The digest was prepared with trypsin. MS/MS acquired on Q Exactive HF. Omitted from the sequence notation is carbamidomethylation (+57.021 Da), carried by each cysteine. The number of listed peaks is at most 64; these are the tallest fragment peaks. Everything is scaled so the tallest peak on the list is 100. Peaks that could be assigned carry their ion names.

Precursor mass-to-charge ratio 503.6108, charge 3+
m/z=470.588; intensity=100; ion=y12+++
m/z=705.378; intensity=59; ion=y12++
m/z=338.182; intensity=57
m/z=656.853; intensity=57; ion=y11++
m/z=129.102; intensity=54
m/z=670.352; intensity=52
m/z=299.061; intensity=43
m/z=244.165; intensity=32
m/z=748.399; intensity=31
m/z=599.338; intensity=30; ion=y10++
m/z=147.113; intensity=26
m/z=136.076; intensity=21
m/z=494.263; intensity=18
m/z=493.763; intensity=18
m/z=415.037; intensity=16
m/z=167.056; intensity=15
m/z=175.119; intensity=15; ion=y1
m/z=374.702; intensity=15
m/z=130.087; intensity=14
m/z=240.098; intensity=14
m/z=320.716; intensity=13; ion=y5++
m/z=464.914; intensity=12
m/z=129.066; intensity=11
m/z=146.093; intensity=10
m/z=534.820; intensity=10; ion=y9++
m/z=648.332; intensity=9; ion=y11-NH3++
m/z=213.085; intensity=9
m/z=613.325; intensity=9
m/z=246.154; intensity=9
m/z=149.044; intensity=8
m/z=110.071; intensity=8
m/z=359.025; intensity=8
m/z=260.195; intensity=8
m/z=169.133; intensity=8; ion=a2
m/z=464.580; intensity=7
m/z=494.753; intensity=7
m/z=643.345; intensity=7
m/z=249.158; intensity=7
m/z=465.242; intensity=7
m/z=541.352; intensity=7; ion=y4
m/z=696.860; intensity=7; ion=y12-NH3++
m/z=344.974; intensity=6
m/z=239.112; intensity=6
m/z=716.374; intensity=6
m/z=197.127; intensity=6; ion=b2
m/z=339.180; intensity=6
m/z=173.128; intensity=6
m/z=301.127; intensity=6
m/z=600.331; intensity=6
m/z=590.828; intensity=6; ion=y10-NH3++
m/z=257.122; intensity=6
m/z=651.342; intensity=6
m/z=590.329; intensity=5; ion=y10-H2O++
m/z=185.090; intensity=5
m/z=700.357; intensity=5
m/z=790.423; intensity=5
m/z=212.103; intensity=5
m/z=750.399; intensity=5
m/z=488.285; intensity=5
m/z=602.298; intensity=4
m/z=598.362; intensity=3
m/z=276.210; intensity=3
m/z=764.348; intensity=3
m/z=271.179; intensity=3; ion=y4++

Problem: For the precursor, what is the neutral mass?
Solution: 1507.811 Da, obtained as 3 × (m/z − 1.00728).

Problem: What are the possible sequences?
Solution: VPDENGKEVPLRR
Conf.: 0.99
Next best: none close